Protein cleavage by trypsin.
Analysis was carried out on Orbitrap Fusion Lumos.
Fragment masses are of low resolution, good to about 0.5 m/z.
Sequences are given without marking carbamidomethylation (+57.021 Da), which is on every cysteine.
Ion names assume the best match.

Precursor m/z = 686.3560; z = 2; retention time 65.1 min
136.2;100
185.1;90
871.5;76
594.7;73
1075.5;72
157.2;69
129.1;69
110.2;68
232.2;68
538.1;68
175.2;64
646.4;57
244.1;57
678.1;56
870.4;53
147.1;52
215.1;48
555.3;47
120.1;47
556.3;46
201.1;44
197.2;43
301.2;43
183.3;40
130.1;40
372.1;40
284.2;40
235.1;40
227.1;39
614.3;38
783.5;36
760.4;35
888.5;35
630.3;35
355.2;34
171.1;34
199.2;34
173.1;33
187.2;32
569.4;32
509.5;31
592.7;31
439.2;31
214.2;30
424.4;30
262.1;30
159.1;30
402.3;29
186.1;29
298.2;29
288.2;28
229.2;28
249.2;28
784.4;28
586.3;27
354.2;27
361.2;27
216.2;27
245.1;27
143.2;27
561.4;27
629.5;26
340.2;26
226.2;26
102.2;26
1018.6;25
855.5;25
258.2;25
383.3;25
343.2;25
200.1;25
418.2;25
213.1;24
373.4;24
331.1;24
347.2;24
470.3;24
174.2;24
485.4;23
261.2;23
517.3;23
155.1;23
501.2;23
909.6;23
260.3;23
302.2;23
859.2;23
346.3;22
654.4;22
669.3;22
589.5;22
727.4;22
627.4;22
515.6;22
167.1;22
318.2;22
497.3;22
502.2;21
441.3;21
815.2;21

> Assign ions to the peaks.
y1: 175.2
y2: 232.2
y3: 347.2
y4: 418.2
y5: 555.3
y7: 783.5
y8: 870.4
y9++: 509.5
y10++: 538.1
b2: 185.1
b3: 298.2
b4: 355.2
b6: 589.5
b2-H2O: 167.1
a2: 157.2
a6: 561.4
immonium H: 110.2
immonium F: 120.1

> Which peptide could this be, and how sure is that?
LALGFSVEHADGR
Confidence: 99%

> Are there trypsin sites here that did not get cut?
The peptide contains none.

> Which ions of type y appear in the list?
y1, y2, y3, y4, y5, y7, y8, y9 and y10.

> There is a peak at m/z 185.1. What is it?
You are looking at b2 at m/z 185.1, which corresponds to the first 2 residues (LA), charge 1+.

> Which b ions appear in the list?
b2, b3, b4 and b6.